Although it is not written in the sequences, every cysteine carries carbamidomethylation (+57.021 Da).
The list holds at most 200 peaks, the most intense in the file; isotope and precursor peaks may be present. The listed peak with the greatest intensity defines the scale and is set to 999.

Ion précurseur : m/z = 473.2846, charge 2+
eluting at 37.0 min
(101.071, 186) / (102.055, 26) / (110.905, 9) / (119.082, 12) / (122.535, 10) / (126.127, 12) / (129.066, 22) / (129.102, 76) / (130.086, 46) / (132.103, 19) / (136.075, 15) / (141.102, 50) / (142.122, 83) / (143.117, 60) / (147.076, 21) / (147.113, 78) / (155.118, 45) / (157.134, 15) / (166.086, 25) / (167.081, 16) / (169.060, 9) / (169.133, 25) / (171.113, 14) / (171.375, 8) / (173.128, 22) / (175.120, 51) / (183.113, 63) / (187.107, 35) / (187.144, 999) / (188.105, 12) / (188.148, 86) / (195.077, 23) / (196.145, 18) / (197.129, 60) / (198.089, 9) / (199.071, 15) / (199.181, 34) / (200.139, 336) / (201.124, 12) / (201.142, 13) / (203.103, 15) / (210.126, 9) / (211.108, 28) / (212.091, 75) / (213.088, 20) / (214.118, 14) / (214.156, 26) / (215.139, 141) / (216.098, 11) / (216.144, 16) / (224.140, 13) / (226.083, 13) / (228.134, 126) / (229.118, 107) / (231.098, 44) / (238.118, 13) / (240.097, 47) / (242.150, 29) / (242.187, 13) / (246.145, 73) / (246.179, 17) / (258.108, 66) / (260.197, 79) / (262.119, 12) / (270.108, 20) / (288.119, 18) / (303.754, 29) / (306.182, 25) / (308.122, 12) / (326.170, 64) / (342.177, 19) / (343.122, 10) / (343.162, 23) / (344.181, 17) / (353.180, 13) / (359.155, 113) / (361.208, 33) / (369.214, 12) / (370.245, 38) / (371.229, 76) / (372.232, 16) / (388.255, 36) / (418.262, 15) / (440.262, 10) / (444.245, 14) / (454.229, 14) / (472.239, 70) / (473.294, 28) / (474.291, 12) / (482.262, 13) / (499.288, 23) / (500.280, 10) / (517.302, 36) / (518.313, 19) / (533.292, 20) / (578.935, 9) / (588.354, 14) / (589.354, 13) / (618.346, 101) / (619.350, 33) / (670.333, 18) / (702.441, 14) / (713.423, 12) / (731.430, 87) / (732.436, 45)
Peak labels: y1 (147.113); y2 (260.197); y3 (388.255); y4 (517.302); y5 (618.346); y6 (731.430); b2 (215.139); y1-H2O (129.102); y1-NH3 (130.086); y2-H2O (242.187); y3-H2O (370.245); y3-NH3 (371.229); y4-H2O (499.288); y6-H2O (713.423); b2-H2O (197.129); a2 (187.144); ITE-H2O internal (326.170); ITE internal (344.181); TEQ internal (359.155); ITEQ internal (472.239); immonium Q (101.071); immonium E (102.055); a2 M+1 (188.148); b2 M+1 (216.144); y3-NH3 M+1 (372.232); y5 M+1 (619.350); y6 M+1 (732.436)
Peptide call: TIITEQLK (secure, 99%)
Mods: none
Intensity explained: 53%
Backbone bonds with an ion: 6 of 7
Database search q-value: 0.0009
Taxon: Drosophila melanogaster
Order taken from the database: T1-I2

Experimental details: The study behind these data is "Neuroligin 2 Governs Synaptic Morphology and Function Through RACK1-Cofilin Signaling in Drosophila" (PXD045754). The analysed material came from Drosophila melanogaster. Conditions of this sample: extract: affinity pull-down. The enzyme used for digestion was trypsin. The spectra come from Q Exactive, and fragmentation was by HCD.